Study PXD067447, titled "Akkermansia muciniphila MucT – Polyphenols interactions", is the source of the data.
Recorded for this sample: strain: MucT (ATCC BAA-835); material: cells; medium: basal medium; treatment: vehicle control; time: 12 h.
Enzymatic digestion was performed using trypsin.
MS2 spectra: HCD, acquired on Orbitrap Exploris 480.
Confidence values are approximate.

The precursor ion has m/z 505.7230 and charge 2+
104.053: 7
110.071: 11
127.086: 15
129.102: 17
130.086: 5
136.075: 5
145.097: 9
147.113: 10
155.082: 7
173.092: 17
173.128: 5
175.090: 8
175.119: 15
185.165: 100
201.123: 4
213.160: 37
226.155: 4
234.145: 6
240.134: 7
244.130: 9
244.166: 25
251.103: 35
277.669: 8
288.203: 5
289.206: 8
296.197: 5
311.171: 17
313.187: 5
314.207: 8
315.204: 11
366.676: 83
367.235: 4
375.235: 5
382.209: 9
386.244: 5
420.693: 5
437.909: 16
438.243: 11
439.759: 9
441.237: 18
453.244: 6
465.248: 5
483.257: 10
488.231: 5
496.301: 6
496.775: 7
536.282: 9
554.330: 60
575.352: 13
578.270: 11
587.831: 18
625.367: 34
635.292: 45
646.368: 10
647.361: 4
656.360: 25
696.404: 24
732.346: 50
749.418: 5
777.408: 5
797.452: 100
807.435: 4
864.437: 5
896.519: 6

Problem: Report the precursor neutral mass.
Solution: 1009.431 Da, obtained as 2 × (m/z − 1.00728).

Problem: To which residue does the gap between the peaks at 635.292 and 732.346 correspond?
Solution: For a gap of 97.054, the match is proline (P), with residue mass 97.053.

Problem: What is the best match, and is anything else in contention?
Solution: DYPGGQMSR
Estimated confidence: high, 99%
Lower-ranked matches: n/a

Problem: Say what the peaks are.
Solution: 104.053 = M immonium, 136.075 = Y immonium, 175.119 = y(1), 251.103 = a(2), 366.676 = y(7)++, 578.270 = y(5), 635.292 = y(6), 732.346 = y(7)
Another precursor seems to contribute: LVTAAPAAAPK (2+), giving 147.113 = y(1), 213.160 = b(2), 244.166 = y(2), 314.207 = b(3), 315.204 = y(3), 554.330 = y(6), 625.367 = y(7), 696.404 = y(8), 797.452 = y(9), 896.519 = y(10)